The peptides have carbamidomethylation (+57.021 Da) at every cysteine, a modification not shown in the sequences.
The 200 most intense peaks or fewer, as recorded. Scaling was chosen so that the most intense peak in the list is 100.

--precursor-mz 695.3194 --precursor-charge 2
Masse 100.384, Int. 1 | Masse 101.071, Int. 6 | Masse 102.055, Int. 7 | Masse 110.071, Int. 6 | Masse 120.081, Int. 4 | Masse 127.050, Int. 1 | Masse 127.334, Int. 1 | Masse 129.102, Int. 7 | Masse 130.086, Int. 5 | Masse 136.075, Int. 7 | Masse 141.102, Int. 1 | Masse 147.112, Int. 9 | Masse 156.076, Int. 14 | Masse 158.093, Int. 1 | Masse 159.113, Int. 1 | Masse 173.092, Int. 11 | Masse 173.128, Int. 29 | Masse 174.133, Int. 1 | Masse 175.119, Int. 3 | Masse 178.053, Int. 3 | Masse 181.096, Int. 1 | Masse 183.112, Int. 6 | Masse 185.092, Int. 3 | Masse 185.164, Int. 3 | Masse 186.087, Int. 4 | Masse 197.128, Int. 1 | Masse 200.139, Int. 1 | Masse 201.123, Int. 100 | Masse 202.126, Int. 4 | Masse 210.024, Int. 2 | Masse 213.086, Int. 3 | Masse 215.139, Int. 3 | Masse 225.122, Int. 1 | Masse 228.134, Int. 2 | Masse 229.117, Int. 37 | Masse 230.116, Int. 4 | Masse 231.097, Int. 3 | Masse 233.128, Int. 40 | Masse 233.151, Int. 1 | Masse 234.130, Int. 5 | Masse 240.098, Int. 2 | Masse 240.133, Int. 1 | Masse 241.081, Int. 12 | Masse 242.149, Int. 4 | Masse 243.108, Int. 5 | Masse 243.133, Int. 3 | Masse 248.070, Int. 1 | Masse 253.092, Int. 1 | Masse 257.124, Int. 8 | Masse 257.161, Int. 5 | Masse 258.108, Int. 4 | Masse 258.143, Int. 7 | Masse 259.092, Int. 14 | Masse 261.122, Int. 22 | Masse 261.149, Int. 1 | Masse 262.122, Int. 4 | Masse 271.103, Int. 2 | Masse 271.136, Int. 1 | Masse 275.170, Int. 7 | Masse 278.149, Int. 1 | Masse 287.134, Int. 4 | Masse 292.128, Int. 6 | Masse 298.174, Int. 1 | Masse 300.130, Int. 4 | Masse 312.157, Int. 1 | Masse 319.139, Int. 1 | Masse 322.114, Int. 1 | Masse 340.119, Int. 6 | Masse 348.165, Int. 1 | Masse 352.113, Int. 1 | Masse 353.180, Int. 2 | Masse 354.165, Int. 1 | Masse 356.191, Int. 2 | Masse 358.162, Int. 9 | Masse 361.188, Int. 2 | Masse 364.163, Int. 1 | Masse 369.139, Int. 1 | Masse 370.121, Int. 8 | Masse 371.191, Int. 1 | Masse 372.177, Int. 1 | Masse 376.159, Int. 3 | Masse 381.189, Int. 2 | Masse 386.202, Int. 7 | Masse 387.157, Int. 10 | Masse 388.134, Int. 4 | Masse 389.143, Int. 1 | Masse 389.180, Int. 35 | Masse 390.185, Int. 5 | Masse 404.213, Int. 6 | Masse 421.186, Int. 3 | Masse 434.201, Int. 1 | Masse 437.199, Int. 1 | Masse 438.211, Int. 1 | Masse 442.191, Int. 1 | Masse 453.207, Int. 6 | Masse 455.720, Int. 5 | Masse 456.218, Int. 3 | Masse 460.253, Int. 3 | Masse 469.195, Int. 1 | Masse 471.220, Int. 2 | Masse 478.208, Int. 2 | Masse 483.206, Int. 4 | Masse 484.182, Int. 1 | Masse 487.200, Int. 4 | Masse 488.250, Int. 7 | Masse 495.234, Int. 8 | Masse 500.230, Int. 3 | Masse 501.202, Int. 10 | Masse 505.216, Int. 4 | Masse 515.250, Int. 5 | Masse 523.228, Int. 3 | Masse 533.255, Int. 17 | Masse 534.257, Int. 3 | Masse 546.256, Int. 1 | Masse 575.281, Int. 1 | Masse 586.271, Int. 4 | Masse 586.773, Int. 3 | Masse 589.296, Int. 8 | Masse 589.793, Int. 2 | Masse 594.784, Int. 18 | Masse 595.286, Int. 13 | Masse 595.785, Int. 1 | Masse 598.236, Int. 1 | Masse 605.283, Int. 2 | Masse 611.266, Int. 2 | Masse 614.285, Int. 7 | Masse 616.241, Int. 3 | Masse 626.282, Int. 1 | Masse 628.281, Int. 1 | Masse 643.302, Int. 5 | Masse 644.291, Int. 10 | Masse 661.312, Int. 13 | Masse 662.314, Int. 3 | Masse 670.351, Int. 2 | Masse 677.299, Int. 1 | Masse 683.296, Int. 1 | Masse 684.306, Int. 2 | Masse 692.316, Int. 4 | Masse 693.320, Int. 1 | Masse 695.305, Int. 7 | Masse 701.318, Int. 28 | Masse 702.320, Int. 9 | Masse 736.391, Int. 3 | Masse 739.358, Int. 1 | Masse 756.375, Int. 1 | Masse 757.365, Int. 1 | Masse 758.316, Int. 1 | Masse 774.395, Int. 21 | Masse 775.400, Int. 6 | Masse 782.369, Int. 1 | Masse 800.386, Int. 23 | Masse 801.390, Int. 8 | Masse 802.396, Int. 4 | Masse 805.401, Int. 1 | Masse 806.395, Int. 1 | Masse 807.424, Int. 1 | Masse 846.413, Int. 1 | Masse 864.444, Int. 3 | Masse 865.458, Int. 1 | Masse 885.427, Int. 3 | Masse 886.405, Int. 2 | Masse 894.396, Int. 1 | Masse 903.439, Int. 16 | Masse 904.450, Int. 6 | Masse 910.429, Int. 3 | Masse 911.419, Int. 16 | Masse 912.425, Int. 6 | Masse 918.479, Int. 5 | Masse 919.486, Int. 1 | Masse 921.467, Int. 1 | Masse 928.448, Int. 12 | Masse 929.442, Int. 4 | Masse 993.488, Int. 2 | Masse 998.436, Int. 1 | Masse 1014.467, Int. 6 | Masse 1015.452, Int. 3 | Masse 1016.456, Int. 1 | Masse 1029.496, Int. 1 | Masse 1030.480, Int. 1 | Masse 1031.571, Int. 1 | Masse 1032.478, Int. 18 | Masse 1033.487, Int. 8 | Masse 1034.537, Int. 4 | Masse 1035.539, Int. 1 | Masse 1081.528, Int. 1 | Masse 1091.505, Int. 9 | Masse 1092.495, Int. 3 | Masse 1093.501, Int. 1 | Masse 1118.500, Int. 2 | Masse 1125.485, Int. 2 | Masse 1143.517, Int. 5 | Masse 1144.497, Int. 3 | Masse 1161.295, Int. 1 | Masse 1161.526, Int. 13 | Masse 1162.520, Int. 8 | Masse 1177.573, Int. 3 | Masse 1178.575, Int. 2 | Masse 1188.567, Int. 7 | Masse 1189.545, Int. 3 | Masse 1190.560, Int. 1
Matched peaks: y1 +K (147.112), y2 +Q (275.170), y3 +E (404.213), y4 +E (533.255), y5 +Q (661.312), y6 +L (774.395), y7 +E (903.439), y8 +E (1032.478), y9 +E (1161.526), b2 +DL (229.117), b3 +E (358.162), b4 +E (487.200), b5 +E (616.241), y1-H2O (129.102), y1-NH3 (130.086), y2-H2O (257.161), y2-NH3 (258.143), y3-H2O (386.202), y5-H2O (643.302), y5-NH3 (644.291), y6-NH3 (757.365), y7-H2O (885.427), y7-NH3 (886.405), y8-H2O (1014.467), y8-NH3 (1015.452), y9-H2O (1143.517), y9-NH3 (1144.497), b4-H2O (469.195), b5-H2O (598.236), a2 (201.123), int. ELQ-H2O (353.180), int. LEE-H2O (354.165), int. EEE-H2O (370.121), int. ELQ (371.191), int. LEE (372.177), int. EEE (388.134), int. EELQ (500.230), immonium Q (101.071), immonium E (102.055), a2 iso1 (202.126), y4 iso1 (534.257), y5 iso1 (662.314), y6 iso1 (775.400), y7 iso1 (904.450), y8-NH3 iso1 (1016.456), y8 iso1 (1033.487), y9 iso1 (1162.520)
Top hit: DLEEELQEEQK (prob. 99%)
Molecular formula: C57H92N14O26
Calculated mass: 1388.6307 Da
Backbone bonds with an ion: 9 of 10
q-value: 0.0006
Protein's organism: Dictyostelium discoideum
Precursor neutral mass: 1388.624 Da
Order taken from the database: D1-L2

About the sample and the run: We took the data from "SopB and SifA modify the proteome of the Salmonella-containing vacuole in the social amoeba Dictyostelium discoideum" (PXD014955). Organisms in this study: Dictyostelium discoideum and Salmonella enterica subsp. enterica serovar Typhimurium str. 14028S. Experimental condition: fraction: gel slice 1. The protein sample was treated with trypsin for digestion. Spectra from Q Exactive, fragmentation method HCD.